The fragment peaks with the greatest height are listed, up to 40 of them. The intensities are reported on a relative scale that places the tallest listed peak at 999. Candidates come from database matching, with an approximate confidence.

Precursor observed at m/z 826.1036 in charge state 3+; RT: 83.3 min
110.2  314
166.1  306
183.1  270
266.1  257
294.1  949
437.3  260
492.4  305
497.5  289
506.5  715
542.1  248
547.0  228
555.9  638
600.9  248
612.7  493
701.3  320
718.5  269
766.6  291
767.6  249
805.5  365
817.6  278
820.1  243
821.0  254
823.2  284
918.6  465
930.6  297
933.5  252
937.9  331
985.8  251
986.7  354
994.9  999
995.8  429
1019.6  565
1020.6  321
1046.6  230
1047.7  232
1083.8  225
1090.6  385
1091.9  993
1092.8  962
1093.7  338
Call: [+27.9949]-HQPLLEQHVLYATGTTGNLISR
Conf.: very low
Measured neutral mass: 2475.289 Da
Peak labels:
* 918.6 = y9
* 1019.6 = y10
* 1090.6 = y11
* 930.6 = y17^2+
* 1091.9 = y20^2+
* 166.1 = b1
* 294.1 = b2
* 506.5 = b8^2+
* 555.9 = b9^2+
* 612.7 = b10^2+
* 937.9 = b17^2+
* 994.9 = b18^2+
* 266.1 = a2
* 718.5 = a6
* 820.1 = precursor-H2O^3+
* 110.2 = imm. H
* 1020.6 = y10 13C

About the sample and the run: The peptides result from digestion with trypsin. Fragmentation: HCD; instrument: Orbitrap Fusion. Fragment masses are of low resolution, good to about 0.5 m/z.